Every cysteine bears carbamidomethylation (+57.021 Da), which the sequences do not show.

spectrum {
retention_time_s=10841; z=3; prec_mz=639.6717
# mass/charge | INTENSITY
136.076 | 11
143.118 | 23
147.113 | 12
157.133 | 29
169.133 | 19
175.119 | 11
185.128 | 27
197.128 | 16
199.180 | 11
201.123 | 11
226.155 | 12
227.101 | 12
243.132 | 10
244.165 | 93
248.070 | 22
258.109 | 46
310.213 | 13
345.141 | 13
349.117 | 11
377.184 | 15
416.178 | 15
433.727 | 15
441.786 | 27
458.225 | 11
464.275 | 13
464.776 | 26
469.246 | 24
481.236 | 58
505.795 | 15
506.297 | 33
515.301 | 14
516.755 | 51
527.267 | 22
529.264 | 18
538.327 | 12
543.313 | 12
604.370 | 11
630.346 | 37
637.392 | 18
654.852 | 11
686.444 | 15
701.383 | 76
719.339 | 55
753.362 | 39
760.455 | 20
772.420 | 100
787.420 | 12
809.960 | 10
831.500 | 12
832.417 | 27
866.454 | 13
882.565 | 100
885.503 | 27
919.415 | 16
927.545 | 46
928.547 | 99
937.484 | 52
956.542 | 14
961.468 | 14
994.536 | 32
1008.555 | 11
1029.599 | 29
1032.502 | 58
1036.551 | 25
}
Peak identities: 147.113 -> y1; 226.155 -> y2-H2O; 244.165 -> y2; 345.141 -> int. ASAD; 481.236 -> b8²⁺; 516.755 -> b9²⁺; 543.313 -> y5; 630.346 -> y6; 701.383 -> y7; 719.339 -> b6; 772.420 -> y8; 832.417 -> b7; 885.503 -> y9; 956.542 -> y10; 961.468 -> b8; 1032.502 -> b9
Best hit: M[Oxidation]NKSELIEAIAASADIPK
Match confidence: 0.99
Alternatives: none found
Molecular formula: C82H141N21O29S
Theoretical neutral mass: 1915.9925 Da
Mass error: +0.4 ppm
Explained intensity: 37%
Backbone bonds with an ion: 10 of 17
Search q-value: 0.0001
Probably co-isolated: RQNQPEIAVPVLVEVVK/3 at m/z 640.04, with 527.267 -> b4; 686.444 -> y6; 753.362 -> b6; 882.565 -> y8; 937.484 -> b8; 1036.551 -> b9

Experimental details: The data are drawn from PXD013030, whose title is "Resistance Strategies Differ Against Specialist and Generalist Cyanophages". Recorded for this sample: organism: Synechococcus; treatment: cyanophage infection. Proteins were proteolysed with trypsin. The peptide ions were fragmented by HCD; the mass spectrometer was Q Exactive.